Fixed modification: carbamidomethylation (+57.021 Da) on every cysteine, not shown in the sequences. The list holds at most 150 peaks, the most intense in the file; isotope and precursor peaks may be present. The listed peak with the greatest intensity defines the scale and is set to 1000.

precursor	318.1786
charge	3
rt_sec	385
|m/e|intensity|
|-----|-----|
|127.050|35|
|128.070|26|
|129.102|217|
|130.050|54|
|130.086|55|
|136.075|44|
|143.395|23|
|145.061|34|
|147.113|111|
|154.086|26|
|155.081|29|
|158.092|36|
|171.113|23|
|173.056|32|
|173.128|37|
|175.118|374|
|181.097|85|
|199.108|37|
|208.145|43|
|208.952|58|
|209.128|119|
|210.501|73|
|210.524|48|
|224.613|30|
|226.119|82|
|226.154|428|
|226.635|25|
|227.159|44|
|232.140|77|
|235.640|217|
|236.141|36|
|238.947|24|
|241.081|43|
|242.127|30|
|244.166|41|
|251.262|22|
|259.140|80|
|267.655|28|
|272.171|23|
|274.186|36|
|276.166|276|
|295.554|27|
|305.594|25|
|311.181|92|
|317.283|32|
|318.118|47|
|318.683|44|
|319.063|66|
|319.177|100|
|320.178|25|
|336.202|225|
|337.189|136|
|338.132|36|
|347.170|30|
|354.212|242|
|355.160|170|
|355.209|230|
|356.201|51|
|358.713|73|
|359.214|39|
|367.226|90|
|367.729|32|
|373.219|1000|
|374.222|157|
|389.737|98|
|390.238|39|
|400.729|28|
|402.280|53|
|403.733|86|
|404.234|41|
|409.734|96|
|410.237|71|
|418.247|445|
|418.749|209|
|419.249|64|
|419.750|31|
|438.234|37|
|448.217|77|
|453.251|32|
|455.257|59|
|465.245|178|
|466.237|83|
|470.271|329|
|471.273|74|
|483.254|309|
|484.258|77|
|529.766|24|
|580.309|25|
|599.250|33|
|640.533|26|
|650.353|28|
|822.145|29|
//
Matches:
* KPQEPPTR [99%]
Precursor error: +0.2 ppm
Share of listed intensity explained: 58%
Bonds covered: 6 of 7
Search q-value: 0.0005
Precursor neutral mass: 951.514 Da
Order not fixed by the main ion series: K1-P2
Assignments: [(158.09, "y1-NH3"), (171.11, "internal PT-CO"), (175.12, "y1"), (181.10, "internal PT-H2O"), (199.11, "internal PT"), (208.15, "b2-H2O"), (209.13, "b2-NH3"), (226.12, "internal PQ"), (226.15, "b2"), (226.64, "y4-H2O++"), (227.16, "b2 isotope"), (235.64, "y4++"), (236.14, "y4++ isotope"), (259.14, "y2-NH3"), (276.17, "y2"), (336.20, "b3-H2O"), (337.19, "b3-NH3"), (354.21, "b3"), (355.16, "internal PQE"), (355.21, "y3-H2O"), (373.22, "y3"), (374.22, "y3 isotope"), (455.26, "a4"), (465.25, "b4-H2O"), (470.27, "y4"), (471.27, "y4 isotope"), (483.25, "b4"), (484.26, "b4 isotope"), (580.31, "b5")]

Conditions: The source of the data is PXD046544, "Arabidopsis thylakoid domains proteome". Sample: Arabidopsis thaliana. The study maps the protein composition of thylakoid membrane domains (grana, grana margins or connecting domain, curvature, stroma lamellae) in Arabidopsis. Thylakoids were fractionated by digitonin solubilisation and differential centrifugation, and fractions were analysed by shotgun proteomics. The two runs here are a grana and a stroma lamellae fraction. The protease used was trypsin. Fragmentation was carried out by HCD, with Q Exactive as the instrument.